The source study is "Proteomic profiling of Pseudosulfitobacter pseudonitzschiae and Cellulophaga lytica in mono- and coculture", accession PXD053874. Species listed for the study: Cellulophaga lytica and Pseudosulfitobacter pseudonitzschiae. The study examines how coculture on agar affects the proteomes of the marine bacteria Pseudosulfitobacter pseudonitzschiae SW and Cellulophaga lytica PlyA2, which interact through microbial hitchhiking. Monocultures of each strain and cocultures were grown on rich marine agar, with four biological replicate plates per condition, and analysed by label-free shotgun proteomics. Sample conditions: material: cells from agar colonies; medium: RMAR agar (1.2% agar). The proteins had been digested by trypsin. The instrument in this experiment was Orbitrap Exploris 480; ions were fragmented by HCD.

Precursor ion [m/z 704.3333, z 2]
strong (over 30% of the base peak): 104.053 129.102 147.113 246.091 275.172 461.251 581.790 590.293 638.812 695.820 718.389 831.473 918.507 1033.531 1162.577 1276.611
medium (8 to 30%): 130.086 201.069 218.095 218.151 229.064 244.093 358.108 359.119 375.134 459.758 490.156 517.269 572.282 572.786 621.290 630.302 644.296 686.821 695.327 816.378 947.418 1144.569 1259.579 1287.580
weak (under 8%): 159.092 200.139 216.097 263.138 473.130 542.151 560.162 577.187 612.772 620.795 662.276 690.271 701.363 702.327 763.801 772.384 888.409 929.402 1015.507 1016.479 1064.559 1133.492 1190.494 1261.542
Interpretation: MNEDSLKEWGAK
Conf.: almost certain
Modifications: none; Formula: C60H94N16O21S; Mass error: +1.4 ppm; Matched intensity: 88%; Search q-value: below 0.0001; Source protein: Uncharacterized protein (Celly_3159, F0RE21); Position in protein: 270-281
Labelled peaks: 147.113 (y(1)), 218.151 (y(2)), 275.172 (y(3)), 461.251 (y(4)), 590.293 (y(5)), 718.389 (y(6)), 831.473 (y(7)), 918.507 (y(8)), 459.758 (y(8)^2), 1033.531 (y(9)), 517.269 (y(9)^2), 1162.577 (y(10)), 581.790 (y(10)^2), 1276.611 (y(11)), 638.812 (y(11)^2), 246.091 (b(2)), 375.134 (b(3)), 490.156 (b(4)), 577.187 (b(5)), 690.271 (b(6)), 947.418 (b(8)), 1133.492 (b(9)), 1261.542 (b(11)), 129.102 (y(1)-H2O), 130.086 (y(1)-NH3), 200.139 (y(2)-H2O), 572.282 (y(5)-H2O), 701.363 (y(6)-NH3), 1015.507 (y(9)-H2O), 1144.569 (y(10)-H2O), 572.786 (y(10)-H2O^2), 1259.579 (y(11)-NH3), 630.302 (y(11)-NH3^2), 229.064 (b(2)-NH3), 358.108 (b(3)-NH3), 473.130 (b(4)-NH3), 560.162 (b(5)-NH3), 929.402 (b(8)-H2O), 218.095 (a(2)), 695.327 (parent-H2O^2), 695.820 (parent-NH3^2), 216.097 (int(NE-CO)), 244.093 (int(NE)), 359.119 (int(NED)), 104.053 (M immonium), 159.092 (W immonium)